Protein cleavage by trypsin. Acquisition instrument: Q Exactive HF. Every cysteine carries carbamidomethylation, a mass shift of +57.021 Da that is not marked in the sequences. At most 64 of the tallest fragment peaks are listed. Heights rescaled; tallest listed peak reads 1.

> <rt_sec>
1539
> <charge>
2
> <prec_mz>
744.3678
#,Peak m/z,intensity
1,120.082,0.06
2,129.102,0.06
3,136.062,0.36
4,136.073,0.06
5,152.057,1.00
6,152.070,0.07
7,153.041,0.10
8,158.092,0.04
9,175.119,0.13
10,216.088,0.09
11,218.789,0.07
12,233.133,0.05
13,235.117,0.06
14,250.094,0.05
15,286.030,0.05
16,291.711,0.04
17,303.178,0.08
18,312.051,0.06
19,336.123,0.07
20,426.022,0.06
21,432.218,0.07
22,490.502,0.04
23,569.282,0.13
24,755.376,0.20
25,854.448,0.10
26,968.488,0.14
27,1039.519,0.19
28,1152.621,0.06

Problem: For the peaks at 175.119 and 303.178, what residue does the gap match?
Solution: Gap 128.059: glutamine (Q), residue mass 128.059.

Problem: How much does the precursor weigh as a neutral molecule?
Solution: That works out to 1486.721 Da: (m/z − 1.00728) × 2.

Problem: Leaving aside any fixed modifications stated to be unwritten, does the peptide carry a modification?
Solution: Yes, namely oxidation on M3.

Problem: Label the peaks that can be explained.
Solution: 175.119 -> y1 +R, 303.178 -> y2 +Q, 432.218 -> y3 +E, 569.282 -> y4 +H, 755.376 -> y6 +SV, 854.448 -> y7 +V, 968.488 -> y8 +N, 1039.519 -> y9 +A, 1152.621 -> y10 +L, 336.123 -> b3 +TSM[Oxidation], 158.092 -> y1-NH3

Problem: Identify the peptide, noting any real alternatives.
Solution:
1. TSM[Oxidation]LANVSVHEQR [99%]